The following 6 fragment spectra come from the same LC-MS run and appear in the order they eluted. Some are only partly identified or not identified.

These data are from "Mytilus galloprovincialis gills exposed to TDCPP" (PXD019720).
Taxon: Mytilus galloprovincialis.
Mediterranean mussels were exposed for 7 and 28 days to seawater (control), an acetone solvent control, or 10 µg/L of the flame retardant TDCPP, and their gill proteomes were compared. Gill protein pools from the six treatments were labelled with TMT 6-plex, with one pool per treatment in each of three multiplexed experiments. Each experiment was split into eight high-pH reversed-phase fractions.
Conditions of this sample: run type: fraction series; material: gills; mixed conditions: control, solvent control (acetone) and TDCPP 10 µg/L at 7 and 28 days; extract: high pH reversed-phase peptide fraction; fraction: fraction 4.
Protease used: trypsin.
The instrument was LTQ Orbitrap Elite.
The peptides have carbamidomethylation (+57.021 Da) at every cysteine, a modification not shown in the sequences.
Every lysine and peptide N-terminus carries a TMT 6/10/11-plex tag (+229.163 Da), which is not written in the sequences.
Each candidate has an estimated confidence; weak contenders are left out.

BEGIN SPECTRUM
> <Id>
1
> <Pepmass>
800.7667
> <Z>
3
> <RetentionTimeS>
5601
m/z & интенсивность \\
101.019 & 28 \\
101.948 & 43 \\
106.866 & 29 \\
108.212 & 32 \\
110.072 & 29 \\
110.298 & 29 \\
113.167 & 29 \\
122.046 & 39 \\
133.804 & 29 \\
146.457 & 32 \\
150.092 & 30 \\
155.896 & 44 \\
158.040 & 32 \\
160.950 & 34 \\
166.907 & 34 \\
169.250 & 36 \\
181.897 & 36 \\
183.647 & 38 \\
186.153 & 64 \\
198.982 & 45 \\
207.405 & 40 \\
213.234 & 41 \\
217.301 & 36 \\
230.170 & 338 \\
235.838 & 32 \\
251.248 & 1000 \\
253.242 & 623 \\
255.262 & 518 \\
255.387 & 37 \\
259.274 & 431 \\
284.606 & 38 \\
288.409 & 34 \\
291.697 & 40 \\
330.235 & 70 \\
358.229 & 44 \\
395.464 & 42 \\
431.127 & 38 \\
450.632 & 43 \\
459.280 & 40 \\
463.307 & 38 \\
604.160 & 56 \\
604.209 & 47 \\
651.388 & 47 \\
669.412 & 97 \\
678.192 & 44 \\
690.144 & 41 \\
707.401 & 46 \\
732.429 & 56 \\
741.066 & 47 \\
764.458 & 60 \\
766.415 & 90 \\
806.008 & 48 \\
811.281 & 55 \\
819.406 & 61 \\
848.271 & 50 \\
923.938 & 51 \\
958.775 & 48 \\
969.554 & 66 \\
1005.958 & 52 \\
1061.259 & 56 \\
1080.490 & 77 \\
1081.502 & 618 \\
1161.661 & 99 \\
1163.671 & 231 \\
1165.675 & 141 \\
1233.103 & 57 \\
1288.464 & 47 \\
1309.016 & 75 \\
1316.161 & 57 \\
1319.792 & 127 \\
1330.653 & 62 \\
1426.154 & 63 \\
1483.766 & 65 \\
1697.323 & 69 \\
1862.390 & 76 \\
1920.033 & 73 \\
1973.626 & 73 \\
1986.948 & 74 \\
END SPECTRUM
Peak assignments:
1081.50 → b8
230.17 → whole tag
1319.79 → y8
766.42 → y5
330.24 → a1
819.41 → b6
651.39 → y4
358.23 → b1
459.28 → b2
463.31 → y2
Putative peptide: QTSSGEFDPVKDSTSK [high, 90%]

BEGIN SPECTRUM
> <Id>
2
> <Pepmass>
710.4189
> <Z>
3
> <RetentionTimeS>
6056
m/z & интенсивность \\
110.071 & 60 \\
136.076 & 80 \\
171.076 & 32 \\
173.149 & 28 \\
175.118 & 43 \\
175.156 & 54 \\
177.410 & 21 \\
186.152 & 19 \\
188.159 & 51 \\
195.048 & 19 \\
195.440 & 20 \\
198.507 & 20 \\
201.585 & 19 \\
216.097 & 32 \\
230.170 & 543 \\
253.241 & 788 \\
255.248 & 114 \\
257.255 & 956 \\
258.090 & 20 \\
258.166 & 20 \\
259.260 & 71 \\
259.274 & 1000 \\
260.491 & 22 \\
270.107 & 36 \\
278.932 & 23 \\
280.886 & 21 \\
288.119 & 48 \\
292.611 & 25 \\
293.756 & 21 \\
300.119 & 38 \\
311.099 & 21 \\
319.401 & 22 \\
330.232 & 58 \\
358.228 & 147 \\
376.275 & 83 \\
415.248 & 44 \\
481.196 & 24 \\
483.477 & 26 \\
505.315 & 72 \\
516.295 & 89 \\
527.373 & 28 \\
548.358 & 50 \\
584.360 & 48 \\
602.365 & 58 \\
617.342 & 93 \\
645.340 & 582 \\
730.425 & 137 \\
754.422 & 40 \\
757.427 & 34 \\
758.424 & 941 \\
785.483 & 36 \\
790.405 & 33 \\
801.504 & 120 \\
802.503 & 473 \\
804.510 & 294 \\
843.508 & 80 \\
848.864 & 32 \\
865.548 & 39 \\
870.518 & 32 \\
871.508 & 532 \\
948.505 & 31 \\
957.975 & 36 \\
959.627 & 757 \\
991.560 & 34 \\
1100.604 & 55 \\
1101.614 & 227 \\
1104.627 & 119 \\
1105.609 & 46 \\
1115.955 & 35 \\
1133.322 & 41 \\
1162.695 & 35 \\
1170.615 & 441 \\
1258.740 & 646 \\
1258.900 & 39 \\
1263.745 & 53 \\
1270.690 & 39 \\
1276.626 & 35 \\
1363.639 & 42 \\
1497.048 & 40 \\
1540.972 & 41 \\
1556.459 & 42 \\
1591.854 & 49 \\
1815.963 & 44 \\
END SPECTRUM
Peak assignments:
758.42 → b5
959.63 → y4
1258.74 → y7
645.34 → b4
230.17 → whole tag
871.51 → b6
1170.62 → b9
358.23 → b1
730.43 → a5
617.34 → a4
516.30 → b3
376.28 → y1
843.51 → a6
505.32 → y2
330.23 → a1
584.36 → int PKE
288.12 → int GTE
415.25 → b2
300.12 → int PSD
270.11 → int GTE-18
Putative peptide: QGTELIPSDPKEK [very high, 99%]

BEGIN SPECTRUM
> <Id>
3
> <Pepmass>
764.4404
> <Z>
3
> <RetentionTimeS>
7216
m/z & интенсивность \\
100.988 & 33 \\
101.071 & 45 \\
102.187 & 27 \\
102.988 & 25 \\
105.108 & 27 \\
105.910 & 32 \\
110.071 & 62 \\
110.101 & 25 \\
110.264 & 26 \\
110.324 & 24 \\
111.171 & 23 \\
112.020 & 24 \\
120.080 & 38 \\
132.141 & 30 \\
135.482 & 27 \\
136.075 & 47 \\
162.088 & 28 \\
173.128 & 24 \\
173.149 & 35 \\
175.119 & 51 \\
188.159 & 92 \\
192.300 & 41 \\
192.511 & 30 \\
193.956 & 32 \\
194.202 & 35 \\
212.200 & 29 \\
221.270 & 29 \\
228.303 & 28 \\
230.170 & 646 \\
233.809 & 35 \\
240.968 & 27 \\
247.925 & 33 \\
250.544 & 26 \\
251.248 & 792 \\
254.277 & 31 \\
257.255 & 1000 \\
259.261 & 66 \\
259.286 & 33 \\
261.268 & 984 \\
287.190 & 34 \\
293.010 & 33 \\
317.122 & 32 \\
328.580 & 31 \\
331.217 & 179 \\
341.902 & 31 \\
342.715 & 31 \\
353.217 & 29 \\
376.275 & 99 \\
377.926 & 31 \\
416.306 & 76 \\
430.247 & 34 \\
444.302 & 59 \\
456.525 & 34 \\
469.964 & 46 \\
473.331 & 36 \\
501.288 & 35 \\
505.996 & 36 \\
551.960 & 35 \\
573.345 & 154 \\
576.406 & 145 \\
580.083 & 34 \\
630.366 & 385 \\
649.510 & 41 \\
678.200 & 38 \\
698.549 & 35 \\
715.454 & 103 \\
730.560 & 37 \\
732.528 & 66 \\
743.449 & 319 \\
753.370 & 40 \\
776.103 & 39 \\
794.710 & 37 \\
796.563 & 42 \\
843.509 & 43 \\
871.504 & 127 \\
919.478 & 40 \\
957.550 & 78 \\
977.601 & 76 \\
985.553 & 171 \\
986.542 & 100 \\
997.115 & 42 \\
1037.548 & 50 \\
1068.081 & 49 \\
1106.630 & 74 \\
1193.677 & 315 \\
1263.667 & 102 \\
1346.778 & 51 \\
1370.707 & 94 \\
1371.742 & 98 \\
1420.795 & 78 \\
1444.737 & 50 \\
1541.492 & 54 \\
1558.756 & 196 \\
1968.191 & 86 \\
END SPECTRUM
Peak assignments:
230.17 → whole tag
630.37 → b4
743.45 → b5
1193.68 → y6
1558.76 → b12
331.22 → b1
985.55 → b7
573.35 → b3
871.50 → b6
715.45 → a5
376.28 → y1
1420.80 → y8
957.55 → a7
416.31 → a2
977.60 → y4
1106.63 → y5
444.30 → b2
101.07 → immonium Q
843.51 → a6
Putative peptide: TLEGLQNLSEEDKK [very high, 99%]

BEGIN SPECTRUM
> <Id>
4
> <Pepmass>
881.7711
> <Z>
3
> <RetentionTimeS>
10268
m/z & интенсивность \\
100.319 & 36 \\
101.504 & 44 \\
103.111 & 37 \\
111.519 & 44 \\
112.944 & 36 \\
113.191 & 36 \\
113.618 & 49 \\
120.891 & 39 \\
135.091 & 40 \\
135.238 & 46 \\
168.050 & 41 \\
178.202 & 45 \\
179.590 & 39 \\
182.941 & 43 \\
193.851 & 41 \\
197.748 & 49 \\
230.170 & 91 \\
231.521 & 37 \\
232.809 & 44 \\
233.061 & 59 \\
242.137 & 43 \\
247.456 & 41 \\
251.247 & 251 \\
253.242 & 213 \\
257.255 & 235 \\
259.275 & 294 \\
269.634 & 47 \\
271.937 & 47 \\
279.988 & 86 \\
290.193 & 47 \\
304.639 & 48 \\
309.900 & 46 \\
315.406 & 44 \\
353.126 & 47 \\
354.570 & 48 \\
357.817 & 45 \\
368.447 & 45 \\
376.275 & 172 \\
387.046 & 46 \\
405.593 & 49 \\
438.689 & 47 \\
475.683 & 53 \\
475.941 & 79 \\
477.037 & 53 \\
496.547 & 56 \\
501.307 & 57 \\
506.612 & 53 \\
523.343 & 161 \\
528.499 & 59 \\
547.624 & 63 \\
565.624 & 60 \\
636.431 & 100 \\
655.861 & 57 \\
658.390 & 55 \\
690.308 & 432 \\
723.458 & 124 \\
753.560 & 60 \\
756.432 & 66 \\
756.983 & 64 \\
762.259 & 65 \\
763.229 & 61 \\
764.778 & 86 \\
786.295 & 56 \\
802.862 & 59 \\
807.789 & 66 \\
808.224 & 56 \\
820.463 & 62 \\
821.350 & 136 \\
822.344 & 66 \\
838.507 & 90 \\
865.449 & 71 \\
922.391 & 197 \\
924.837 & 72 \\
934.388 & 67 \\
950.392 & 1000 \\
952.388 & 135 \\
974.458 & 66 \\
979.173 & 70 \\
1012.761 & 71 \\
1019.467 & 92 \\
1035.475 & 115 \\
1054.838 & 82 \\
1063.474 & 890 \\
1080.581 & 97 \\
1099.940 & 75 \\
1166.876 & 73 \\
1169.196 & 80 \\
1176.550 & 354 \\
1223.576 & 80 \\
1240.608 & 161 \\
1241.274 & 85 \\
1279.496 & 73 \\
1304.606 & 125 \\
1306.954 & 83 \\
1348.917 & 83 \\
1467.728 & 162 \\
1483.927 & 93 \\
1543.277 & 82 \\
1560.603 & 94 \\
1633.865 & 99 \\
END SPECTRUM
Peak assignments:
950.39 → b6
1063.47 → b7
690.31 → b4
1176.55 → b8
922.39 → a6
376.28 → y1
1467.73 → y10
1240.61 → y8
523.34 → y2
821.35 → b5
1304.61 → b9
723.46 → y4
1035.48 → a7
636.43 → y3
1080.58 → y7
230.17 → whole tag
1223.58 → y8-17
820.46 → y5-17
Putative peptide: GQCDMELIQVCNENSLFK [very high, 99%]

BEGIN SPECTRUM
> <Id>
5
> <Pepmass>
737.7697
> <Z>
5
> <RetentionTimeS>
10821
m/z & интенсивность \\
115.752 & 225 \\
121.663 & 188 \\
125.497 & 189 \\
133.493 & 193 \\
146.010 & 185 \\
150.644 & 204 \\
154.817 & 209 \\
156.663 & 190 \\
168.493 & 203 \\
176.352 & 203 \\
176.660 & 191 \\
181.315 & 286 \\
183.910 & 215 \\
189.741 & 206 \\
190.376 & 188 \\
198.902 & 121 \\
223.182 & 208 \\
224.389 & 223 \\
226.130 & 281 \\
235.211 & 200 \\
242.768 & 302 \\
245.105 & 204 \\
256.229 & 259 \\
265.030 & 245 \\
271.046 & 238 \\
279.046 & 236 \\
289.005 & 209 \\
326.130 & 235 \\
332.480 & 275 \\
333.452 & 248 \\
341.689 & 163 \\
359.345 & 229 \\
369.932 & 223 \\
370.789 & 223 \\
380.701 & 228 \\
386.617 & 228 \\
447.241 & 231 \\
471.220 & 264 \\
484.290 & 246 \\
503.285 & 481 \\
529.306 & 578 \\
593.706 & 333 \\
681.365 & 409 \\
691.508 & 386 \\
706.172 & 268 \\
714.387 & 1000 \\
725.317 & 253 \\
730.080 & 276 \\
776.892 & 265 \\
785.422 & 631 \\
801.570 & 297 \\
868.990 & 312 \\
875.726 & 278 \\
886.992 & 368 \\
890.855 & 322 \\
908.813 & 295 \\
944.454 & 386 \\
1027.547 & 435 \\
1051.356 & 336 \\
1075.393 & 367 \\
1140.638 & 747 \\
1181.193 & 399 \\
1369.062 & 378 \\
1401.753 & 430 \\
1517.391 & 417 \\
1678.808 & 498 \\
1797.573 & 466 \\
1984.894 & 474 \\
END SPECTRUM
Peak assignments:
714.39 → b4
1140.64 → y11
785.42 → y8
529.31 → y5
503.29 → b2
1027.55 → y10
Putative peptide: ICPNNDVTTQVSQECLDQNVLELAGQPGVTR [low, 60%]

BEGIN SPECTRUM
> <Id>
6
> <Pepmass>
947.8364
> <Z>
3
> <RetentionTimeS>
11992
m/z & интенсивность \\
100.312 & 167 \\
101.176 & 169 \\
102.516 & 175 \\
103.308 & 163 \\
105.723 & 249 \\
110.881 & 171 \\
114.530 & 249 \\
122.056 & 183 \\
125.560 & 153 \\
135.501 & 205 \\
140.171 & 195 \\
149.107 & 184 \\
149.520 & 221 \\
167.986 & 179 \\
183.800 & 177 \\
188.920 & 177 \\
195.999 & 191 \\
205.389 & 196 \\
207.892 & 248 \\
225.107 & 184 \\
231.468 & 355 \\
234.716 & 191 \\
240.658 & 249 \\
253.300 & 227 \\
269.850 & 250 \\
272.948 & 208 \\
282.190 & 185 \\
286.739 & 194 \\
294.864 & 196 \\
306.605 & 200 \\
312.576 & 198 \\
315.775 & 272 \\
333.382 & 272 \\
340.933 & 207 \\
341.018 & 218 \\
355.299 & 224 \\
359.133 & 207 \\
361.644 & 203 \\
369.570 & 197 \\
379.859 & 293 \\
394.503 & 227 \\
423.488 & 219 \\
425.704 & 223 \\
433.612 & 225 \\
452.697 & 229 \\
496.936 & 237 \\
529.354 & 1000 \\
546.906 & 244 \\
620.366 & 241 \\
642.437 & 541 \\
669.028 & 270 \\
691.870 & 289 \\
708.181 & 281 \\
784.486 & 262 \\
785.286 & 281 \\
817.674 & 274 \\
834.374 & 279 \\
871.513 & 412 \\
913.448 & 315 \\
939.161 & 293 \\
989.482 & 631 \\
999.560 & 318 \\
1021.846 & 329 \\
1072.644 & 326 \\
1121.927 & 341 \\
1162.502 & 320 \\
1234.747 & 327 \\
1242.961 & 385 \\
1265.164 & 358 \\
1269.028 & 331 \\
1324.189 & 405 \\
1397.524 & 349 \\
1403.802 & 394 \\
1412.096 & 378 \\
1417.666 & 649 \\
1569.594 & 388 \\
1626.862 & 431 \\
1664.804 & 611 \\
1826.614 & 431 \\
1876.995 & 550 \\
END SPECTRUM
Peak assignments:
529.35 → b3
1417.67 → y12
989.48 → y8
642.44 → b4
871.51 → b6
999.56 → b7
913.45 → y16-17^2
Putative peptide: TVVIDNQQVVVDVVDNDSALWQR [high, 90%]